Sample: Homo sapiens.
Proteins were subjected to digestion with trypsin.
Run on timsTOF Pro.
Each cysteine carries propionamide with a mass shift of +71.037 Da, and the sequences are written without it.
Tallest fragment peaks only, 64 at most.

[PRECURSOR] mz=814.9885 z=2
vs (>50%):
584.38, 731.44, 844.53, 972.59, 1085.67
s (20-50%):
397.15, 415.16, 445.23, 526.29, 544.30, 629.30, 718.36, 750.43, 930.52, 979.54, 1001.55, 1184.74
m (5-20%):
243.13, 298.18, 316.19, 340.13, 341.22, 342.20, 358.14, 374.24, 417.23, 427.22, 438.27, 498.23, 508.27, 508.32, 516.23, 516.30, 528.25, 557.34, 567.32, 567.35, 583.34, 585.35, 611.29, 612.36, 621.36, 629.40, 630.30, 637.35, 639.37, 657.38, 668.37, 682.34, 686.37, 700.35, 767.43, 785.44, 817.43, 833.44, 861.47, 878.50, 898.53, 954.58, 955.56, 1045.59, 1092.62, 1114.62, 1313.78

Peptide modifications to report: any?
Negative.

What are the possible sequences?
1) TTLEVLQLFPINIK - secure, 99%

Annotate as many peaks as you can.
584.38  y5
731.44  y6
844.53  y7
972.59  y8
1085.67  y9
445.23  b4
544.30  b5
526.29  b5-H2O
1184.74  y10
657.38  b6
898.53  b8
298.18  b3-H2O
374.24  y3
955.56  y8-NH3
438.27  int PINI
639.37  b6-H2O
427.22  b4-H2O
785.44  b7
516.30  a5
417.23  a4
1313.78  y11
243.13  int LE
767.43  b7-H2O
342.20  int LEV
1045.59  b9
567.35  y5-NH3
316.19  b3
Looks chimeric with: SLADELALVDVLEDK [z=2] - b5 516.23, b7 700.35, y6 718.36, y7 817.43, y8 930.52, y9 1001.55